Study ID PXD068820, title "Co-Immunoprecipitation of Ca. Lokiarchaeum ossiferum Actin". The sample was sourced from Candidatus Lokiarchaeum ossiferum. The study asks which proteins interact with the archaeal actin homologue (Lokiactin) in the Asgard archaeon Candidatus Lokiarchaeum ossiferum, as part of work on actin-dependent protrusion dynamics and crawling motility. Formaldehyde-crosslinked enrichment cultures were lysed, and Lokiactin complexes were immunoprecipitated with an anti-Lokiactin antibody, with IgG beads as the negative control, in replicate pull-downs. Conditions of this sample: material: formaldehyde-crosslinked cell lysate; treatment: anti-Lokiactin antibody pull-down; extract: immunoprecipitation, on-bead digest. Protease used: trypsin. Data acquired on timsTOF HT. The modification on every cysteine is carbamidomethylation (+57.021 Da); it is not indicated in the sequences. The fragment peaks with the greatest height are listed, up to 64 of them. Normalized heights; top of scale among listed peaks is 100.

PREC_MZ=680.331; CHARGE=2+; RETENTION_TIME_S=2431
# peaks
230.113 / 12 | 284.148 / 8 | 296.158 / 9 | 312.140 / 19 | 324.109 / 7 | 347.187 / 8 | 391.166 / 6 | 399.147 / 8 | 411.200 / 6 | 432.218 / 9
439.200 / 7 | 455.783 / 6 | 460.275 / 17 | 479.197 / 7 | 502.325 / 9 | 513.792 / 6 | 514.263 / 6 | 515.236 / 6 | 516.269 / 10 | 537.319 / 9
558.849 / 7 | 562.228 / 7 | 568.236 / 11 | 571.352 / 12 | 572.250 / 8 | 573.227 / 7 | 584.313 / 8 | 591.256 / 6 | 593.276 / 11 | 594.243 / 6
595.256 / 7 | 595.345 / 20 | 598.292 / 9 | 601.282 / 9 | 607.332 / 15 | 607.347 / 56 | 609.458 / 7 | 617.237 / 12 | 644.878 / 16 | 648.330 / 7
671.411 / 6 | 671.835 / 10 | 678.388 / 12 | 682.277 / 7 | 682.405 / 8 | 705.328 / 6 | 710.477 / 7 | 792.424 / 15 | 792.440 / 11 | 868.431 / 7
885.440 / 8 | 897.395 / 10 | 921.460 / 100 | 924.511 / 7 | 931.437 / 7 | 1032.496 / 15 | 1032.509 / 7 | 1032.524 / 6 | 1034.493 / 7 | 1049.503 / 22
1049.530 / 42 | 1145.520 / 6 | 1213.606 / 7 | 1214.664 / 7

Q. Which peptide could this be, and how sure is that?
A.
1) FYQENAFLEAK - secure

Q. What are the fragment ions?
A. y3 (347.19), a3 (411.20), b3 (439.20), y4 (460.28), y9-H2O++ (516.27), b4 (568.24), y10-NH3++ (598.29), y5 (607.35), y6 (678.39), b5 (682.28), y7 (792.42), y8 (921.46), y9-NH3 (1032.50), y9 (1049.53)

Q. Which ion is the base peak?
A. At m/z 921.460: y8, corresponding to the last 8 residues (ENAFLEAK), charge 1+.